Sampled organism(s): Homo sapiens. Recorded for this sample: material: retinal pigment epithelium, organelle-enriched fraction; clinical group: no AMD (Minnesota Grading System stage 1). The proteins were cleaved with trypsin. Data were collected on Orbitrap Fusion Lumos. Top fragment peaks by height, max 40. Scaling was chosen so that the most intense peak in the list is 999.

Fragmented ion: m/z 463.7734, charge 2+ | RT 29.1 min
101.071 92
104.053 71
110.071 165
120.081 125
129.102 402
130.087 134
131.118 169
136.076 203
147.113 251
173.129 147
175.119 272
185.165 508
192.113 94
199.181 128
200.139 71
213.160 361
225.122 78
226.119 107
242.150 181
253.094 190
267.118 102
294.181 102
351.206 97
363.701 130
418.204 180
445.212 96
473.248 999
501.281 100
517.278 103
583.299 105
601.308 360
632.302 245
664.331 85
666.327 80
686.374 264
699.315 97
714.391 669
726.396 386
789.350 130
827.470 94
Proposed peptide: VLIQPSNR (confidence 0.99)
Mass error: -2.4 ppm
Matched intensity: 46%
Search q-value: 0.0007
Protein's organism: Homo sapiens
Observed mass: 925.532 Da
Fragment assignments: imm Q 101.07 | y1 175.12 | a2 185.17 | b2 213.16 | internal-QP 226.12 | internal-IQ 242.15 | y4 473.25 | y5-18 583.30 | y5 601.31 | y6 714.39 | y7 827.47